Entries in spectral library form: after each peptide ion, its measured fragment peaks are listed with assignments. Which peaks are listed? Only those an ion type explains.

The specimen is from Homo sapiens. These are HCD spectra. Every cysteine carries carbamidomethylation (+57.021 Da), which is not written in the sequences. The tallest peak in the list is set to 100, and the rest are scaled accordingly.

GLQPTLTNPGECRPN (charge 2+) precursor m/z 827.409
101.072 ... 77 <imm Q>
143.118 ... 35 <a2>
171.113 ... 30 <b2>
294.183 ... 9 <internal PTL-H2O>
299.172 ... 21 <b3>
312.191 ... 6 <internal PTL>
546.244 ... 9 <y4>
669.313 ... 8 <y12-H2O++>
669.810 ... 9 <y12-NH3++>
678.322 ... 70 <y12++>
733.339 ... 20 <y13-H2O++>
829.363 ... 90 <y7>
943.401 ... 39 <y8>
1044.453 ... 48 <y9>
1258.578 ... 8 <y11>
1338.613 ... 8 <y12-NH3>
1355.635 ... 100 <y12>
Match confidence: 99%

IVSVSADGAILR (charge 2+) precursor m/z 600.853
159.113 ... 20 <internal VS-CO>
175.120 ... 15 <y1>
185.166 ... 86 <a2>
187.072 ... 2 <internal AD>
187.108 ... 13 <internal VS>
213.161 ... 36 <b2>
244.093 ... 2 <internal ADG>
256.130 ... 3 <internal SVS-H2O>
271.178 ... 3 <y2-NH3>
274.141 ... 3 <internal SVS>
282.182 ... 35 <b3-H2O>
288.204 ... 5 <y2>
300.193 ... 13 <b3>
381.252 ... 4 <b4-H2O>
401.289 ... 4 <y3>
529.348 ... 79 <y5>
644.375 ... 20 <y6>
715.413 ... 22 <y7>
784.430 ... 3 <y8-H2O>
802.445 ... 77 <y8>
901.514 ... 15 <y9>
970.542 ... 4 <y10-H2O>
971.521 ... 3 <y10-NH3>
988.546 ... 100 <y10>
1087.611 ... 5 <y11>
Match confidence: 99%